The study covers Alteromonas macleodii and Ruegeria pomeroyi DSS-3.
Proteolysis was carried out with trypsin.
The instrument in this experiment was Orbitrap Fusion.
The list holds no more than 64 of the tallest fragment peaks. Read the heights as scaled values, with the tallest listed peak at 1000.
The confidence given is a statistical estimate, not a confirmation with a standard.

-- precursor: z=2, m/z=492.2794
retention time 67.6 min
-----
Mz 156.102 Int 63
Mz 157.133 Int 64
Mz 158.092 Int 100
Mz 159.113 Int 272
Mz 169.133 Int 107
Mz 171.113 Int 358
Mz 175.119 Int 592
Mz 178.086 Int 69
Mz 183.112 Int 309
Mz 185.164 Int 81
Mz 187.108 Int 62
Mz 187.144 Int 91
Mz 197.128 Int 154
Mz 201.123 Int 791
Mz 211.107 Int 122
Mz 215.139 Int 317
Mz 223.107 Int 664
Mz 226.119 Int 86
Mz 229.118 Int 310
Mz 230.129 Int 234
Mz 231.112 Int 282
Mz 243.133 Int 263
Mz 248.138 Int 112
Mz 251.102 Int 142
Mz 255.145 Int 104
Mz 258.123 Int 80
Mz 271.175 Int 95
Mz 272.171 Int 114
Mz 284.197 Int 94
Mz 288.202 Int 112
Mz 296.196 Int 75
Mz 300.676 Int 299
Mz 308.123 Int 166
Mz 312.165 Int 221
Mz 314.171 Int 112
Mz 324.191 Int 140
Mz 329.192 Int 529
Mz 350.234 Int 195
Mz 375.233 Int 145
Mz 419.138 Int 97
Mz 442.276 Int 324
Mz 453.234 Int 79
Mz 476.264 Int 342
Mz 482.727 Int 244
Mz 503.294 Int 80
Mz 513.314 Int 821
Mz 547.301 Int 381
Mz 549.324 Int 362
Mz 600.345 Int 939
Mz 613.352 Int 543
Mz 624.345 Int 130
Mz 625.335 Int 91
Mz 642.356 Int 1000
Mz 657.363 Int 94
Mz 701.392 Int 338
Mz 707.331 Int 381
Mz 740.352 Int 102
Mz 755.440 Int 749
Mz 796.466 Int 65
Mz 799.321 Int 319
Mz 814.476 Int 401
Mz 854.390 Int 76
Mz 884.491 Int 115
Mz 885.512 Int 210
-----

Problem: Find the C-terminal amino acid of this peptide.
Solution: Arginine (R).

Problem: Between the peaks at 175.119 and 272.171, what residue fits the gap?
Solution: The gap is 97.052, which matches proline (P), residue mass 97.053.

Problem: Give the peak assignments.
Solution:
642.356 → y(6)
513.314 → y(5)
201.123 → a(2)
755.440 → y(7)
175.119 → y(1)
329.192 → y(3)
442.276 → y(4)
229.118 → b(2)
312.165 → y(3)-NH3
324.191 → b(3)-H2O
624.345 → y(6)-H2O
211.107 → b(2)-H2O
272.171 → y(2)
314.171 → int(IEA)
255.145 → y(2)-NH3
158.092 → y(1)-NH3
625.335 → y(6)-NH3
453.234 → b(4)-H2O

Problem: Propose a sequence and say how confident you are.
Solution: EVIEALGPR
Confidence: firm, 99%
Likely interfering peptide: VALTPQSLR, charge 2, m/z 492.79; its peaks: b(2) 171.113, b(3) 284.197, y(2) 288.202, y(3) 375.233, y(4) 503.294, y(5) 600.345, y(6) 701.392, y(7) 814.476, y(8) 885.512